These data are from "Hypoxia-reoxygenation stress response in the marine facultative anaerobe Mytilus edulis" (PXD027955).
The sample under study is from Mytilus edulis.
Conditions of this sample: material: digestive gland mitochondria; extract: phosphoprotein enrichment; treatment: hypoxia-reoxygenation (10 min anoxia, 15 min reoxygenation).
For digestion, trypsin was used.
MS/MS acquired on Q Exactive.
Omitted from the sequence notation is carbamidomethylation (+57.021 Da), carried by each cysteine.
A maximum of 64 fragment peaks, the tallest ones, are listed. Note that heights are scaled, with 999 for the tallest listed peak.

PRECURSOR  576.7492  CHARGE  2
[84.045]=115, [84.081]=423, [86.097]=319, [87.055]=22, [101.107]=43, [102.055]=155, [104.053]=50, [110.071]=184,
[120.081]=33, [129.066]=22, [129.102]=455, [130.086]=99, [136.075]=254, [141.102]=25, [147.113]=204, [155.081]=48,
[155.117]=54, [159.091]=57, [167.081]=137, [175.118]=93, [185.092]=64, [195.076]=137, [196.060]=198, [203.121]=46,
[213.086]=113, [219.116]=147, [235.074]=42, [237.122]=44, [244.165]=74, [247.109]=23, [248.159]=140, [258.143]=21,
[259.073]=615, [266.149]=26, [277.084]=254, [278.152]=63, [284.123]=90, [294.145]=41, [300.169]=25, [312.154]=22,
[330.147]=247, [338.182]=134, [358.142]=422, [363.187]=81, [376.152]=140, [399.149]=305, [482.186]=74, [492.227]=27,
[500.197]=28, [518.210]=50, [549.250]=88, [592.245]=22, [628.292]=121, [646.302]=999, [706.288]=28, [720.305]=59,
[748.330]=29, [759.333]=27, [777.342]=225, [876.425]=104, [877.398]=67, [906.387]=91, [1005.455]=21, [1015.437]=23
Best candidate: EM(+15.99)VMPGEDTK
How sure: 0.99
Could also be: none close
Modifications: oxidation on M2; Molecular formula: C46H77N11O19S2; Cleavages seen: 8 of 9; Protein's organism: Mytilus edulis
Annotated peaks: 84.045 is immonium E-H2O; 84.081 is immonium K-NH3; 101.107 is immonium K; 102.055 is a1; 104.053 is immonium M; 129.102 is y1-H2O; 130.086 is y1-NH3; 147.113 is y1; 155.081 is int. PG; 213.086 is b2-CH4SO; 219.116 is int. M(+15.99)V-CO; 247.109 is int. M(+15.99)V; 248.159 is y2; 259.073 is b2-H2O; 277.084 is b2; 284.123 is int. PGE; 312.154 is b3-CH4SO; 358.142 is b3-H2O; 363.187 is y3; 376.152 is b3; 399.149 is int. PGED; 492.227 is y4; 500.197 is int. PGEDT; 549.250 is y5; 628.292 is y6-H2O; 646.302 is y6; 759.333 is y7-H2O; 777.342 is y7